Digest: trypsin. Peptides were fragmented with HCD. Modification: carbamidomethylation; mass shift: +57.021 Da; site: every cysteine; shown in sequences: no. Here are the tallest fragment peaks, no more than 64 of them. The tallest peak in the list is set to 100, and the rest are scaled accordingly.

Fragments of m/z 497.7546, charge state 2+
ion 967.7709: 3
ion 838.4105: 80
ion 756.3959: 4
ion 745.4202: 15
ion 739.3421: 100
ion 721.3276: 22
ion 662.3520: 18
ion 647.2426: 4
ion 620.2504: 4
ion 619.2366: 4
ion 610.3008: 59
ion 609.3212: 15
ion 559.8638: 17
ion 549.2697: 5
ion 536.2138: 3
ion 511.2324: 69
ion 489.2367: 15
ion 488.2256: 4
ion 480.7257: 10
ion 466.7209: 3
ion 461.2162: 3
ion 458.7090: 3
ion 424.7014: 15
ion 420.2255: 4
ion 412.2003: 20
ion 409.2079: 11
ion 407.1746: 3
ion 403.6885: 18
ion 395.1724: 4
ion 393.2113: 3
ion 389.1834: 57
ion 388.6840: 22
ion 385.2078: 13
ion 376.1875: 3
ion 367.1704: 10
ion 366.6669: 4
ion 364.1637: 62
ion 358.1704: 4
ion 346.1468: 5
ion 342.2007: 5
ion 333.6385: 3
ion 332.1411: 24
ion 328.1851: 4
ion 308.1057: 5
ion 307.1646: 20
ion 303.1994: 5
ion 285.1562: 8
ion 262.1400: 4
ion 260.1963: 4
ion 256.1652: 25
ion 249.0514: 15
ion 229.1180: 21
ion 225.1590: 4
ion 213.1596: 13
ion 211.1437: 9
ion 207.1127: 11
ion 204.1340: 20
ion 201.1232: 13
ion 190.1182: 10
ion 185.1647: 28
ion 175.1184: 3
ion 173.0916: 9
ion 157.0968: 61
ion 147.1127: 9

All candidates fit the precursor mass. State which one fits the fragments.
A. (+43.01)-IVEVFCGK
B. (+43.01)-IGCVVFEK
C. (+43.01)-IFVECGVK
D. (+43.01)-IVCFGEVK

A = (+43.01)-IVEVFCGK.

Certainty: 99%
Fragment assignments: 147.11 -> y1; 157.10 -> b1; 201.12 -> VE-CO internal; 204.13 -> y2; 229.12 -> VE internal; 256.17 -> b2; 308.11 -> FC internal; 328.19 -> VEV internal; 364.16 -> y3; 376.19 -> EVF internal; 385.21 -> b3; 407.17 -> VFC internal; 489.24 -> precursor-NH3(2+); 511.23 -> y4; 536.21 -> EVFC internal; 610.30 -> y5; 721.33 -> y6-H2O; 739.34 -> y6; 838.41 -> y7